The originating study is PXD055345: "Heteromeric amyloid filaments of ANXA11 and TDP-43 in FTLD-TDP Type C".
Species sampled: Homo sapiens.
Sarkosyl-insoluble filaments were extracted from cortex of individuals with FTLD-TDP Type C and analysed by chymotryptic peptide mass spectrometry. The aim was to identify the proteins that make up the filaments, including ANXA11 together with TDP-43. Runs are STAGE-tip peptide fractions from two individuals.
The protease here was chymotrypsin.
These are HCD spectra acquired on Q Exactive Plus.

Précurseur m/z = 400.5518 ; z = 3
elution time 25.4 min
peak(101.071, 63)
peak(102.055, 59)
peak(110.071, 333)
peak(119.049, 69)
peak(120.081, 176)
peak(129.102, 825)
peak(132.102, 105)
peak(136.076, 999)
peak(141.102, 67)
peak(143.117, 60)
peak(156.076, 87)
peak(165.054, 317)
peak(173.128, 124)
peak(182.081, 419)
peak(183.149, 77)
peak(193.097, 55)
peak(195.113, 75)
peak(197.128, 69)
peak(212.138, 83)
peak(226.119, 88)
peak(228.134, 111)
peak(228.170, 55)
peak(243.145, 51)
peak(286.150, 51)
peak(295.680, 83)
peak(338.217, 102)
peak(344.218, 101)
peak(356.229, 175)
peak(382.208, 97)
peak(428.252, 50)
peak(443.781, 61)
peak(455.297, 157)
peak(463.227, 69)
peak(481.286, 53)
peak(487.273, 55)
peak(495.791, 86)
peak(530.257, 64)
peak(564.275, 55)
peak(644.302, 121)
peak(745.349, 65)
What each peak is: y1 +Y (182.081); y4 +KGY (530.257); y5 +N (644.302); y6 +T (745.349); b2 +KV (228.170); b3 +Q (356.229); b4 +V (455.297); b8 2+ (428.252); b3-H2O (338.217); internal-NKGY (463.227); imm(Q) (101.071); imm(Y) (136.076)
Putative peptide: KVQVTNKGYY
ID confidence: very strong
Modifications: none
Calculated monoisotopic mass: 1198.6346 Da
Explained intensity: 40%
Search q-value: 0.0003
Observed mass: 1198.634 Da
Residues whose order the peaks leave open: K1-V2, K7-G8